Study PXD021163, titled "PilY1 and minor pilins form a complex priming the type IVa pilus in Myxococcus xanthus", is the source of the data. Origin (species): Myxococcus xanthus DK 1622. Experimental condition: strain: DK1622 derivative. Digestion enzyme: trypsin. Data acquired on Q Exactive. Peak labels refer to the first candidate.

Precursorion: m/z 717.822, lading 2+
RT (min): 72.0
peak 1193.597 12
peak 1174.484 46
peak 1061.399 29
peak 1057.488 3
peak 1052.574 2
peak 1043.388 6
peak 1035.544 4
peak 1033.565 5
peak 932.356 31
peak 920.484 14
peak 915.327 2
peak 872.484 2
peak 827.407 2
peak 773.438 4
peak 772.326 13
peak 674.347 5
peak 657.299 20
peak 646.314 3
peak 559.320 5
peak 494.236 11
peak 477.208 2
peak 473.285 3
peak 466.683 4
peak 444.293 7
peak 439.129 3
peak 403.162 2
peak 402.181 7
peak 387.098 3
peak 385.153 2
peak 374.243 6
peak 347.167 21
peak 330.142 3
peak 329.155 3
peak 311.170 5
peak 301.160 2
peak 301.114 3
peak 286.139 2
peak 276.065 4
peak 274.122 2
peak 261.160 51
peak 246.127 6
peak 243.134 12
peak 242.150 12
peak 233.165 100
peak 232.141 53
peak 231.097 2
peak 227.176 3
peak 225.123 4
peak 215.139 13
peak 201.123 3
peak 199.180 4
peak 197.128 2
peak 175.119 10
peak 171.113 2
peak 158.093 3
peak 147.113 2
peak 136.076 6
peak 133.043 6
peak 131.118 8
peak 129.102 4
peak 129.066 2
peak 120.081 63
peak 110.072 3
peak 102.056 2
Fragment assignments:
- 175.119: y1
- 232.141: y2
- 347.167: y3
- 494.236: y4
- 657.299: y5
- 329.155: y5++
- 772.326: y6
- 932.356: y7
- 466.683: y7++
- 1061.399: y8
- 1174.484: y9
- 261.160: b2
- 374.243: b3
- 158.093: y1-NH3
- 330.142: y3-NH3
- 477.208: y4-NH3
- 915.327: y7-NH3
- 1043.388: y8-H2O
- 233.165: a2
- 199.180: internal IL-CO
- 215.139: internal LE-CO
- 225.123: internal LE-H2O
- 227.176: internal IL
- 243.134: internal LE
- 276.065: internal C(+57.02)D
- 385.153: internal LEC(+57.02)-H2O
- 403.162: internal LEC(+57.02)
- 439.129: internal C(+57.02)DY
- 102.056: E immonium
- 120.081: F immonium
- 133.043: C(cam) immonium
- 136.076: Y immonium
ID: FILEC(+57.02)DYFN(+0.98)GR
Confidence in the match: 99%
Other possibilities: none close
Molecular formula: C65H91N15O20S
Calculated mass: 1433.6286 Da
Matched intensity: 79%
Cleavages seen: 9 of 10
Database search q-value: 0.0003
Protein match: Oxidoreductase, short chain dehydrogenase/reductase family (MXAN_0211, Q1DFT0)
Stretches of unproven order: F1-I2